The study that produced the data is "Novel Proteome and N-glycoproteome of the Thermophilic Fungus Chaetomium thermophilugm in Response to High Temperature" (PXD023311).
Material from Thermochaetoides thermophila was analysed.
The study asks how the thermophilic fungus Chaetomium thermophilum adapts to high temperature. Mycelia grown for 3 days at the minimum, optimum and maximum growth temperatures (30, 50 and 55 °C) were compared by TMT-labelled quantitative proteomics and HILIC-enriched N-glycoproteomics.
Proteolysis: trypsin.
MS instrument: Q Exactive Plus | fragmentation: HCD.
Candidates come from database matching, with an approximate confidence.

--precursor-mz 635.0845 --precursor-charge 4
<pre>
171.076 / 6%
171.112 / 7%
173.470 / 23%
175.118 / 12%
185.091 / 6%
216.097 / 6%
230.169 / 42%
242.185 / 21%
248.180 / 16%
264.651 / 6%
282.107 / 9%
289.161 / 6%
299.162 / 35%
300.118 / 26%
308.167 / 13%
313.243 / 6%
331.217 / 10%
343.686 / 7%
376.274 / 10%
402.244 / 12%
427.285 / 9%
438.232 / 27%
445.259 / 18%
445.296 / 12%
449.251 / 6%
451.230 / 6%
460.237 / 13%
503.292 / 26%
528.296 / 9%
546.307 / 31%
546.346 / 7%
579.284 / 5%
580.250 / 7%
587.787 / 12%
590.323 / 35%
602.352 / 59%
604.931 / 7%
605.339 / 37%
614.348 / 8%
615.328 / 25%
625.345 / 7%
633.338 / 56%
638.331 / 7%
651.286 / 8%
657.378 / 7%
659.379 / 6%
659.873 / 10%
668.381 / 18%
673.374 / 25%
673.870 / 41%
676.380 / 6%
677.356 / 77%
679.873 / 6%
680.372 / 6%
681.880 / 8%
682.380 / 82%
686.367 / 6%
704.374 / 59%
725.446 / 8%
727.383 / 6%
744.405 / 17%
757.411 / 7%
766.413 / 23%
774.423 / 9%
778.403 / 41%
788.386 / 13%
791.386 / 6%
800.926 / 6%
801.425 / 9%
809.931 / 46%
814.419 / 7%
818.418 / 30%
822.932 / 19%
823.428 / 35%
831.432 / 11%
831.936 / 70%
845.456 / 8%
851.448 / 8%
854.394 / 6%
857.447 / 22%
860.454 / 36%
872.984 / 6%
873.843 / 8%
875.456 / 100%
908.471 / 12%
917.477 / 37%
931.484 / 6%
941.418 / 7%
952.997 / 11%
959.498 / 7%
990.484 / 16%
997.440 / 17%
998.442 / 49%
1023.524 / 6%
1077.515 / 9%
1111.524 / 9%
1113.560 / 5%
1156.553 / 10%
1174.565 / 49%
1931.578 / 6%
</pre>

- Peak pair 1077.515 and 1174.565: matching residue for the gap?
  The residue matching the gap of 97.050 is proline (P), residue mass 97.053.

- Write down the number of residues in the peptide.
  Residues: 20.

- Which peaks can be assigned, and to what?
  175.118 y1 +R; 289.161 y2 +N; 402.244 y3 +I; 503.292 y4 +T; 590.323 y5 +S; 677.356 y6 +S; 778.403 y7 +T; 875.456 y8 +P; 438.232 y8^2; 990.484 y9 +D; 1077.515 y10 +S; 1174.565 y11 +P; 587.787 y11^2; 766.413 y12^2 +K[TMT6plex]; 809.931 y13^2 +S; 860.454 y14^2 +T; 917.477 y15^2 +N; 952.997 y16^2 +A; 331.217 b1 +[TMT6plex]-T; 445.259 b2 +N; 546.307 b3 +T; 633.338 b4 +S; 704.374 b5 +A; 818.418 b6 +N; 682.380 b9^2 +TSK[TMT6plex]; 774.423 b11^2 +PS; 831.936 b12^2 +D; 857.447 y8-18; 1156.553 y11-18; 757.411 y12-18^2; 800.926 y13-18^2; 801.425 y13-17^2; 851.448 y14-18^2; 908.471 y15-18^2; 528.296 b3-18; 615.328 b4-18; 686.367 b5-18; 673.374 b9-18^2; 673.870 b9-17^2; 822.932 b12-18^2; 823.428 b12-17^2; 605.339 a4; 676.380 a5; 185.091 PS internal; 216.097 NT internal; 282.107 PSD-18 internal; 300.118 PSD internal; 427.285 SK[TMT6plex]-18 internal; 445.296 SK[TMT6plex] internal; 546.346 TSK[TMT6plex] internal; 657.378 K[TMT6plex]PSD internal; 230.169 intact tag

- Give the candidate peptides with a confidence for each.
  [TMT6plex]-TNTSANTSK[TMT6plex]PSDPTSSTINR
Match confidence: 99%

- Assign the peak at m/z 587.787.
  The m/z 587.787 peak is y11^2, meaning the last 11 residues (PSDPTSSTINR), charge 2+.